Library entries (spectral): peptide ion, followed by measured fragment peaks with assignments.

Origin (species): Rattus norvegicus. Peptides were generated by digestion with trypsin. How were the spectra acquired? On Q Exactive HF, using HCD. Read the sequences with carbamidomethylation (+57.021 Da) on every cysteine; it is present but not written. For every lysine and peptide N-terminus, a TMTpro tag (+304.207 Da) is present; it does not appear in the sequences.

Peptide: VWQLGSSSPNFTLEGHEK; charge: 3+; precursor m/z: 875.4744
-----
120.081 (26.95) "imm. F"
136.076 (11.68)
159.092 (14.85) "imm. W"
167.082 (10.49)
167.093 (9.22) "internal-GH-CO"
184.108 (9.96) "internal-PN-CO"
195.088 (12.75) "internal-GH"
212.103 (41.48) "internal-PN"
213.087 (6.25)
225.099 (9.49)
230.171 (37.83)
233.181 (13.17)
304.026 (18.29)
305.215 (48.11) "intact tag"
315.145 (13.44) "internal-WQ"
324.131 (6.59) "internal-EGH"
359.172 (15.31) "internal-PNF"
359.215 (14.08) "y3++"
368.228 (14.24)
376.288 (35.08) "a1"
387.725 (8.45) "y4++"
388.289 (15.14)
404.283 (96.56) "b1"
406.263 (23.30)
416.256 (7.55)
418.299 (6.38)
442.209 (7.86)
444.767 (8.52)
451.321 (100.00) "y1"
458.189 (13.08)
496.255 (9.77)
506.328 (6.25)
516.311 (11.27)
534.322 (75.39)
549.285 (9.46)
560.777 (29.58)
562.350 (8.10) "y2-H2O"
580.363 (51.89) "y2"
590.363 (32.10) "b2"
598.389 (53.61)
637.386 (6.78)
662.369 (10.47)
690.427 (11.92) "a3"
717.422 (18.57) "y3"
718.422 (72.16) "b3"
732.423 (16.16)
735.449 (15.72)
774.444 (32.31) "y4"
822.480 (15.68)
831.506 (24.42) "b4"
847.450 (16.81)
885.477 (6.78) "y5-H2O"
888.528 (12.46) "b5"
903.487 (14.94) "y5"
975.562 (11.26) "b6"
985.543 (12.26)
991.504 (7.85)
1016.571 (7.28) "y6"
1044.583 (6.86) "b7-H2O"
1117.617 (6.85) "y7"
1120.544 (9.57)
1131.614 (9.44) "b8-H2O"
1149.622 (8.80) "b8"
1150.625 (10.02) "b8 isotope"
-----
Probability: 0.99

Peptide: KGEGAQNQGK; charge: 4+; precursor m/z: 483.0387
-----
157.109 (7.10)
158.092 (25.26)
175.119 (100.00)
181.061 (10.15)
187.071 (6.80)
194.648 (9.12)
209.830 (27.23)
209.836 (22.52)
226.082 (20.29)
226.164 (6.13) "y1++"
229.130 (12.41)
230.170 (39.67)
233.180 (18.06)
238.082 (14.88)
246.157 (7.34)
304.019 (8.52)
304.030 (19.35)
305.214 (38.23) "intact tag"
309.698 (9.29)
359.240 (28.88)
369.261 (16.42) "b1++"
388.287 (21.33)
397.772 (22.09) "b2++"
406.262 (8.91)
434.257 (21.37)
448.296 (12.19)
451.274 (8.61)
451.320 (43.98) "y1"
461.247 (6.31)
462.293 (32.97) "b3++"
472.256 (8.84)
476.807 (6.34)
477.299 (8.79)
490.303 (6.10)
490.805 (97.50) "b4++"
508.341 (66.99) "y2"
512.326 (43.68)
515.261 (10.77)
526.323 (39.36) "b5++"
532.288 (32.63)
534.837 (13.37)
538.262 (30.30)
576.355 (9.06)
590.352 (16.83) "b6++"
606.342 (41.37)
619.373 (9.50) "y3-NH3"
643.392 (6.66)
643.846 (7.52)
645.399 (8.58)
719.425 (17.80)
791.428 (7.02)
792.430 (8.24)
803.439 (27.35)
804.439 (54.69)
805.397 (7.66)
807.449 (28.01)
808.451 (49.47)
809.456 (63.51)
810.415 (10.06)
824.481 (6.09)
825.483 (6.50)
827.420 (6.17)
867.523 (8.09)
1135.676 (9.41)
-----
Probability: 0.99